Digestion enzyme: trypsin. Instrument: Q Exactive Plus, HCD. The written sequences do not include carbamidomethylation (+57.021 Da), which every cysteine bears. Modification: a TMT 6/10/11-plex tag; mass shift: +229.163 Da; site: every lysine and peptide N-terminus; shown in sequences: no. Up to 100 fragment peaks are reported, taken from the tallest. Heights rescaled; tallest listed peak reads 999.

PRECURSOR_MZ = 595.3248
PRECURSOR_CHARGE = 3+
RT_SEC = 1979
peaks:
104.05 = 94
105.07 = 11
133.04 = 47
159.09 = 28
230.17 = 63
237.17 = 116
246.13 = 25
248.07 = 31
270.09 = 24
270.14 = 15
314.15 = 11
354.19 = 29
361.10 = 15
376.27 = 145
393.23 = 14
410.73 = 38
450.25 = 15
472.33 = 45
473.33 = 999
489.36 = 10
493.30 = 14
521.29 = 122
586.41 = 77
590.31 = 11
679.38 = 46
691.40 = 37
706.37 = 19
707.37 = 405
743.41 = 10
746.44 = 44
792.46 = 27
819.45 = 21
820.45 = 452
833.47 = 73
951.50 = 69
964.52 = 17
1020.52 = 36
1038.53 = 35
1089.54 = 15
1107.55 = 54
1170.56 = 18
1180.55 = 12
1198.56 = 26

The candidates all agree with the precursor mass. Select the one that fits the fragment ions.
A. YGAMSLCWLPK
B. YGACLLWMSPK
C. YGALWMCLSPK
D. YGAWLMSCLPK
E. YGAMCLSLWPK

YGAWLMSCLPK, listed as D.

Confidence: 0.99
Annotation:
104.05  Imm-M
133.04  Imm-C(cam)
159.09  Imm-W
230.17  tag ion
237.17  y2++
248.07  int SC
376.27  y1
393.23  b1
450.25  b2
473.33  y2
493.30  a3
521.29  b3
586.41  y3
679.38  a4
707.37  b4
746.44  y4
792.46  a5
820.45  b5
833.47  y5
951.50  b6
964.52  y6
1020.52  b7-H2O
1038.53  b7
1170.56  a8
1180.55  b8-H2O
1198.56  b8